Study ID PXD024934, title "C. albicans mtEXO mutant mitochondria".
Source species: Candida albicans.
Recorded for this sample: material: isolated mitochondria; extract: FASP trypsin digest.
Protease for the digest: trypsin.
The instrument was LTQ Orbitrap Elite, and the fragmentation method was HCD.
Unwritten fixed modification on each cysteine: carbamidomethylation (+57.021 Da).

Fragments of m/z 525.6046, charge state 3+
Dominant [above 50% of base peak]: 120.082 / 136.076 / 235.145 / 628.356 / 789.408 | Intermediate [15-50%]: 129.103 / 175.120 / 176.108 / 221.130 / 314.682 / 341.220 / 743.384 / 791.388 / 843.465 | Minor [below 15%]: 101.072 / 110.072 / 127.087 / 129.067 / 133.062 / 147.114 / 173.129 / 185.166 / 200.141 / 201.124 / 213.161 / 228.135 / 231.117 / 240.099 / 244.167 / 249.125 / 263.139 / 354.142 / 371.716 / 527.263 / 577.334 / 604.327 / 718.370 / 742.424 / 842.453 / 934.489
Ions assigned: 175.12 -> y1 +R, 628.36 -> y5, 314.68 -> y5++, 743.38 -> y6 +D, 842.45 -> y7 +V, 249.13 -> b2 +FT, 231.12 -> b2-H2O, 221.13 -> a2, 101.07 -> imm(Q), 120.08 -> imm(F)
Best hit: FTEQNLVDPNNKR (0.90)
Modified residues: none | Molecular formula: C67H107N21O23 | Precursor error: +4.5 ppm | Cleavages seen: 5 of 12 | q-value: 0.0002 | From protein: Cu-binding protein (SCO1, A0A1D8PTX2) | Organism: Candida albicans | Observed mass: 1573.792 Da